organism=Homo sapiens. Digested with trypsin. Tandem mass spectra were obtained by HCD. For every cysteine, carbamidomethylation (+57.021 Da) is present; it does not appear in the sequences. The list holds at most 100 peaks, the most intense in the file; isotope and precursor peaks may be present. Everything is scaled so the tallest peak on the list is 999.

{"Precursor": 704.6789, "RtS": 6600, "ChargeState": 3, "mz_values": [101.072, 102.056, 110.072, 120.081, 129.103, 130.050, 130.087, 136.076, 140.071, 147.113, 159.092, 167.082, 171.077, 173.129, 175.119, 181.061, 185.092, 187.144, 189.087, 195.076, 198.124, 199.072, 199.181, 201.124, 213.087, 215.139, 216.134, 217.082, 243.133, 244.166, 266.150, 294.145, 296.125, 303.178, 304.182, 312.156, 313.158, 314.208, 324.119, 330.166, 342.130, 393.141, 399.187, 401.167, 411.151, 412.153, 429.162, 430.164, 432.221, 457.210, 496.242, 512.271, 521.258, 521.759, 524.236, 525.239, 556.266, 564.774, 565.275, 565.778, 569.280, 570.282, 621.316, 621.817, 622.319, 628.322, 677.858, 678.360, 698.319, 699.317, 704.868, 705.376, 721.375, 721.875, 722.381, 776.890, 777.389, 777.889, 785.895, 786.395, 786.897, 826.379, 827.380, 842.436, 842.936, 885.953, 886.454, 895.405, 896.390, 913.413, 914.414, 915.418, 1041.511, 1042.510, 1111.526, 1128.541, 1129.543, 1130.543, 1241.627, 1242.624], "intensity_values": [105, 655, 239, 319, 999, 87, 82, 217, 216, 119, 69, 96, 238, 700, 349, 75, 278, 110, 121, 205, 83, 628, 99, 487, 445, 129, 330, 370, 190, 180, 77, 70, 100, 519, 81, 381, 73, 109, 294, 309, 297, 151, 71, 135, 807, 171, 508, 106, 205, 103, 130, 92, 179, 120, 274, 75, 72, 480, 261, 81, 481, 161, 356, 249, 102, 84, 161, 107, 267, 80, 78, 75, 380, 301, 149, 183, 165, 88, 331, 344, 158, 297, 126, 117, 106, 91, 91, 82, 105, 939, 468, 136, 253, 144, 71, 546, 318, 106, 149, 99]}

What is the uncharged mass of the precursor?
In daltons, 2111.015, from (m/z − 1.00728) × 3.

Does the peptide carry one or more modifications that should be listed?
Yes, report cyclisation to pyroglutamate on the N-terminus.

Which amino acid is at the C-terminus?
Residue: arginine (R).

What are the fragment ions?
* 175.119 = y1 +R
* 303.178 = y2 +Q
* 432.221 = y3 +E
* 569.280 = y4 +H
* 698.319 = y5 +E
* 826.379 = y6 +Q
* 913.413 = y7 +S
* 457.210 = y7²⁺
* 1041.511 = y8 +K
* 521.258 = y8²⁺
* 1128.541 = y9 +S
* 564.774 = y9²⁺
* 1241.627 = y10 +L
* 621.316 = y10²⁺
* 677.858 = y11²⁺ +L
* 721.375 = y12²⁺ +S
* 785.895 = y13²⁺ +E
* 842.436 = y14²⁺ +L
* 885.953 = y15²⁺ +S
* 213.087 = b2 +(-17.03)-QT
* 342.130 = b3 +E
* 429.162 = b4 +S
* 895.405 = y7-H2O
* 896.390 = y7-NH3
* 556.266 = y9-NH3²⁺
* 776.890 = y13-H2O²⁺
* 195.076 = b2-H2O
* 324.119 = b3-H2O
* 411.151 = b4-H2O
* 524.236 = b5-H2O
* 185.092 = a2
* 401.167 = a4
* 173.129 = SL-CO internal
* 189.087 = ES-CO internal
* 198.124 = SK-H2O internal
* 199.072 = ES-H2O internal
* 201.124 = SL internal
* 215.139 = LE-CO internal
* 216.134 = SK internal
* 217.082 = ES internal
* 243.133 = LE internal
* 312.156 = ESL-H2O internal
* 314.208 = SLL internal
* 330.166 = ESL internal
* 101.072 = imm(Q)
* 102.056 = imm(E)
* 110.072 = imm(H)
* 304.182 = y2+i
* 313.158 = ESL-H2O internal+i
* 412.153 = b4-H2O+i
* 430.164 = b4+i
* 521.759 = y8²⁺+i
* 525.239 = b5-H2O+i
* 565.275 = y9²⁺+i
* 565.778 = y9²⁺+2i
* 570.282 = y4+i
* 621.817 = y10²⁺+i
* 622.319 = y10²⁺+2i
* 678.360 = y11²⁺+i
* 699.317 = y5+i
* 721.875 = y12²⁺+i
* 722.381 = y12²⁺+2i
* 777.389 = y13-H2O²⁺+i
* 777.889 = y13-H2O²⁺+2i
* 786.395 = y13²⁺+i
* 786.897 = y13²⁺+2i
* 827.380 = y6+i
* 842.936 = y14²⁺+i
* 886.454 = y15²⁺+i
* 914.414 = y7+i
* 915.418 = y7+2i
* 1042.510 = y8+i
* 1129.543 = y9+i
* 1130.543 = y9+2i
* 1242.624 = y10+i

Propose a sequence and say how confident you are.
(-17.03)-QTESLESLLSKSQEHEQR
Assignment confidence: almost certain, 99%

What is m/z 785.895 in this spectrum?
The ion observed at m/z 785.895 is y13²⁺. It represents the last 13 residues (ESLLSKSQEHEQR), charge 2+.